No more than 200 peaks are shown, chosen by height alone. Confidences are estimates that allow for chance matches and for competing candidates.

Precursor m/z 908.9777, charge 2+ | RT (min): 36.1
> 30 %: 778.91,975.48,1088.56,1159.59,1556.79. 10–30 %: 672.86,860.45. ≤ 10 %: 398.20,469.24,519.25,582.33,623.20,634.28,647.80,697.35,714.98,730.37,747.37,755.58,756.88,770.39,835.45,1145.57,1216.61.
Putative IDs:
1. FLPDK[+57.0215]AIDLIDEAGSR, probability 75%
Observed mass: 1815.941 Da
Matched peaks: y5 (519.25) | y6 (634.28) | y7 (747.37) | y8 (860.45) | y9 (975.48) | y10 (1088.56) | y11 (1159.59) | y12^2 (672.86) | y13^2 (730.37) | y14 (1556.79) | y14^2 (778.91) | y15^2 (835.45) | y14-NH3^2 (770.39) | internal-PDK[+57.0215]A (469.24) | internal-PDK[+57.0215]AI (582.33) | internal-PDK[+57.0215]AID (697.35)

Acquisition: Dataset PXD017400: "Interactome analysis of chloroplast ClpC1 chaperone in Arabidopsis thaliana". Biological source: Arabidopsis thaliana. Conditions of this sample: material: rosette leaf, StrepTactin affinity eluate. Digested with trypsin. Run on Q Exactive.